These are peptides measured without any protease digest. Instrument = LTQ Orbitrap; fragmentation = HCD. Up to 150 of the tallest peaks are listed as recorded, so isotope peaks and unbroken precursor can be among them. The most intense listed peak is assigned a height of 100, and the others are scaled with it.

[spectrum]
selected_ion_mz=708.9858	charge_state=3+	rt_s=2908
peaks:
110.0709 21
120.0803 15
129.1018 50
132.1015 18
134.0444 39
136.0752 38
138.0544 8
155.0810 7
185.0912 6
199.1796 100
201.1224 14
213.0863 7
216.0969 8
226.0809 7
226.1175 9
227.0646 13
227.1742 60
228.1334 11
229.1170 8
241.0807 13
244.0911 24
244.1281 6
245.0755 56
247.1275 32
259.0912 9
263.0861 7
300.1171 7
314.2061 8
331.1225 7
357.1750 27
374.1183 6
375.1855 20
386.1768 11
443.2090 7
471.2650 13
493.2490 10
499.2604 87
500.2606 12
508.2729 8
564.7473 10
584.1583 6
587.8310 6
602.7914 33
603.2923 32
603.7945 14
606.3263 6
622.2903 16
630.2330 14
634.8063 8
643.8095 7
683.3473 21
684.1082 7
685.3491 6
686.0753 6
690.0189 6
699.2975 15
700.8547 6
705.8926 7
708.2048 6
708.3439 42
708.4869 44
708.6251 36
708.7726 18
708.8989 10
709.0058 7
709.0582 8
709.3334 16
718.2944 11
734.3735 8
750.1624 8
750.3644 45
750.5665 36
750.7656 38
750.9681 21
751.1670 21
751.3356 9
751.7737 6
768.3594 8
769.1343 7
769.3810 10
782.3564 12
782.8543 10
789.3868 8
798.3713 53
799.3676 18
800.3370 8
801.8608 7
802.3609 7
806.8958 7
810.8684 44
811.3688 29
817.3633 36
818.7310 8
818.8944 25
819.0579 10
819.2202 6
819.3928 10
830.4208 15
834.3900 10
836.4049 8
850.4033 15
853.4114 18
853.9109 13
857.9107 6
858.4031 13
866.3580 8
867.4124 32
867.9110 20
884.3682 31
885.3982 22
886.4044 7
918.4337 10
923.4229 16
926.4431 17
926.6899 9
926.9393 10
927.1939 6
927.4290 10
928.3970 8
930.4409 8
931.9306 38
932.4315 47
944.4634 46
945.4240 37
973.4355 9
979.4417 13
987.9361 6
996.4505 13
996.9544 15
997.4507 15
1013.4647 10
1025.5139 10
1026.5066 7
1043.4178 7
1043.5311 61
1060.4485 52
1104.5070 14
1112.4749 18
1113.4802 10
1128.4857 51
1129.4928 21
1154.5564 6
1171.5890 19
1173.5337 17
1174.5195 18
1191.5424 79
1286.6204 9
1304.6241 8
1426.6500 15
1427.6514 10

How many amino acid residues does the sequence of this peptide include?
It has 19 residues.

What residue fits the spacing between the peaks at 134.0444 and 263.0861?
Measured gap 129.0417 versus residue mass 129.0426: a match to glutamate (E).

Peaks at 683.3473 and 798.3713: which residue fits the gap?
The residue mass of aspartate (D) is 115.0269, which matches the gap of 115.0240.

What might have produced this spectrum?
#1 DRNLPSDSQDLGQHGLEED (confident, 99%)

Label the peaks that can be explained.
imm(H): 110.0709
y(1): 134.0444
y(2)-H2O: 245.0755
y(2): 263.0861
PSD internal: 300.1171
DSQ internal: 331.1225
QDL internal: 357.1750
y(3)-H2O: 374.1183
b(3): 386.1768
b(8)^2: 443.2090
a(4): 471.2650
b(4): 499.2604
b(4) iso1: 500.2606
b(10)^2: 564.7473
PSDSQD internal: 630.2330
b(6): 683.3473
y(6): 699.2975
b(14)^2: 782.3564
b(14)^2 iso1: 782.8543
b(7): 798.3713
b(7) iso1: 799.3676
b(15)-H2O^2: 801.8608
b(15)-H2O^2 iso1: 802.3609
b(15)^2: 810.8684
b(15)^2 iso1: 811.3688
b(16)-H2O^2: 858.4031
y(8)-H2O: 866.3580
b(16)^2: 867.4124
b(16)^2 iso1: 867.9110
y(8): 884.3682
b(8): 885.3982
b(8) iso1: 886.4044
b(17)-NH3^2: 923.4229
b(17)^2: 931.9306
b(17)^2 iso1: 932.4315
y(9)-H2O: 979.4417
b(18)-NH3^2: 987.9361
b(18)^2: 996.4505
b(18)^2 iso1: 996.9544
b(18)^2 iso2: 997.4507
b(9): 1013.4647
y(10): 1112.4749
y(10) iso1: 1113.4802
b(10): 1128.4857
b(10) iso1: 1129.4928
b(13): 1426.6500
b(13) iso1: 1427.6514
Apparently also in the isolation window: ILSGDKSENVQDL (2+, m/z 709.36): y(1) 132.1015, b(2) 227.1742, y(2) 247.1275, b(3) 314.2061, y(3) 375.1855, b(8) 830.4208, b(9) 944.4634, b(10) 1043.5311, y(10) 1104.5070, b(11) 1171.5890, y(11) 1191.5424, b(12) 1286.6204, y(12) 1304.6241